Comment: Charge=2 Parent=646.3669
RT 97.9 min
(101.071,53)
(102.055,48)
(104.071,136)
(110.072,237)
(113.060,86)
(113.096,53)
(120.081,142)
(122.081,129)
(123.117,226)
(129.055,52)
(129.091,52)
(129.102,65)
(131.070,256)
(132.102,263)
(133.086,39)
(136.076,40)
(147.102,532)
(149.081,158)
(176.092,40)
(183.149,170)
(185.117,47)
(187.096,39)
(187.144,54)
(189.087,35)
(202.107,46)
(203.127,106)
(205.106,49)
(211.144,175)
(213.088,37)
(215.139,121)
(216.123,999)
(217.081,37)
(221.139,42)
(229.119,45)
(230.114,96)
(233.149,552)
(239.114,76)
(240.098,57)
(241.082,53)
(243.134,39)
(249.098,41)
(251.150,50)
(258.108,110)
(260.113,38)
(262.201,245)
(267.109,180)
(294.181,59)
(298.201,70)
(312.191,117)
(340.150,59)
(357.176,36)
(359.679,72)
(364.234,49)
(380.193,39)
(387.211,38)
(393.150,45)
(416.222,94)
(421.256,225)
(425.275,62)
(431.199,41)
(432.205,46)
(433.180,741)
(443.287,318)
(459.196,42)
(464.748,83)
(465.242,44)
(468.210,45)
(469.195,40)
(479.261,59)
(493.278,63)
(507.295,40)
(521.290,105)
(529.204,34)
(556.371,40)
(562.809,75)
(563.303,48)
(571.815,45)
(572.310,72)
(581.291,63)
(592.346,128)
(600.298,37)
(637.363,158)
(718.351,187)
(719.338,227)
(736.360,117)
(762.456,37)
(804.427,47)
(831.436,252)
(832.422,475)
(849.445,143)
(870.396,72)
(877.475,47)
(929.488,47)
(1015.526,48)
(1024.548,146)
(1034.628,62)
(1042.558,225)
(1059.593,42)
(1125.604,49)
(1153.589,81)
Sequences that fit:
1) QEVEIHIPITL, 99%
Mods: none
Error: +0.7 ppm
Share of listed intensity explained: 43%
Bonds covered: 6 of 10
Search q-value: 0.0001
Taxon: Homo sapiens
Fragment assignments:
y1: 132.102
y2: 233.149
y4: 443.287
y5: 556.371
y9: 1034.628
b2: 258.108
b3: 357.176
b6: 736.360
b7: 849.445
b9: 1059.593
y2-H2O: 215.139
y4-H2O: 425.275
b2-H2O: 240.098
b2-NH3: 241.082
b3-NH3: 340.150
b4-H2O: 468.210
b4-NH3: 469.195
b5-H2O: 581.291
b6-H2O: 718.351
b6-NH3: 719.338
b6-H2O²⁺: 359.679
b7-H2O: 831.436
b7-NH3: 832.422
b7-H2O²⁺: 416.222
b8-H2O²⁺: 464.748
b8-NH3²⁺: 465.242
b9-NH3: 1042.558
b9-H2O²⁺: 521.290
b10-H2O²⁺: 571.815
b10-NH3²⁺: 572.310
a1: 101.071
a2: 230.114
precursor-H2O²⁺: 637.363
int. PIT-H2O: 294.181
int. PIT: 312.191
int. IHI: 364.234
int. EIH: 380.193
int. VEIH: 479.261
int. EIHI: 493.278
Imm-E: 102.055
Imm-H: 110.072

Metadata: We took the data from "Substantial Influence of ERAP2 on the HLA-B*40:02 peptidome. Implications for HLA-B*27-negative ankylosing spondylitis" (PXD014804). Species of origin: Homo sapiens. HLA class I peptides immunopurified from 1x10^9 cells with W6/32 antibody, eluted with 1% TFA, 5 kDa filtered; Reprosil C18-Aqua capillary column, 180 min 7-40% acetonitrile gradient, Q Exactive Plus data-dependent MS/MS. Sample conditions: strain: HMy2.C1R transfected with HLA-B*40:02; material: B lymphoblastoid cells; extract: HLA class I-bound peptides (W6/32 immunoaffinity, acid elution). A protease was not used on the sample before the peptides were measured. Fragmentation | HCD.